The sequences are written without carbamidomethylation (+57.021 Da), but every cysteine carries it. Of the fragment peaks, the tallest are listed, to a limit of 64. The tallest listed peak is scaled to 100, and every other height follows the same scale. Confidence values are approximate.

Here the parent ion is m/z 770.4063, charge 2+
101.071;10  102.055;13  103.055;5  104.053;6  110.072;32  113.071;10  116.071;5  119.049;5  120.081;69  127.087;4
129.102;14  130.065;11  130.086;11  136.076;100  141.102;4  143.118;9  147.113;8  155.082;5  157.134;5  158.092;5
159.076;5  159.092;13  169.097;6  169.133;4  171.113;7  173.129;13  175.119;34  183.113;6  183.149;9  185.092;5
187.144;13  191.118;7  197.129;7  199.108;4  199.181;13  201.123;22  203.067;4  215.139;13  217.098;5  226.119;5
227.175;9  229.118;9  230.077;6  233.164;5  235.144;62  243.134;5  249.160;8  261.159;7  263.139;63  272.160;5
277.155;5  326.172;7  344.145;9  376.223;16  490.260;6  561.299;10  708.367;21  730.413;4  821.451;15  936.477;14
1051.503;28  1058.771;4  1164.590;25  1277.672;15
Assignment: VYLLDDIFASLDR [confident, 99%]
Calculated monoisotopic mass: 1538.7981 Da | Cleavages seen: 9 of 12 | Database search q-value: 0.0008 | Protein's organism: Brugia malayi | Measured neutral mass: 1538.798 Da | Order taken from the database: V1-Y2, S10-D12
Annotated peaks: {"136.076": "Imm-Y", "120.081": "Imm-F", "263.139": "b2", "235.144": "a2", "175.119": "y1", "1051.503": "y9", "1164.590": "y10", "201.123": "internal SL", "708.367": "y6", "376.223": "b3", "1277.672": "y11", "821.451": "y7", "936.477": "y8", "173.129": "internal SL-CO", "199.181": "internal LL-CO", "561.299": "y5", "344.145": "internal LDD", "229.118": "internal LD", "227.175": "internal LL", "249.160": "internal YL-CO", "261.159": "internal IF", "183.113": "internal SL-H2O", "490.260": "y4", "233.164": "internal IF-CO", "277.155": "internal YL", "159.076": "internal AS", "272.160": "internal ASL", "158.092": "y1-NH3"}

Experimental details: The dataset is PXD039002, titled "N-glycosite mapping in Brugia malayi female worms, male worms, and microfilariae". The biological material was derived from Brugia malayi. Sample details: material: microfilariae; time: microfilariae; treatment: PNGase F deglycosylation in 18O water; extract: total tryptic peptides (no enrichment). Protein digestion was performed with trypsin. The instrument in this experiment was Q Exactive; ions were fragmented by HCD.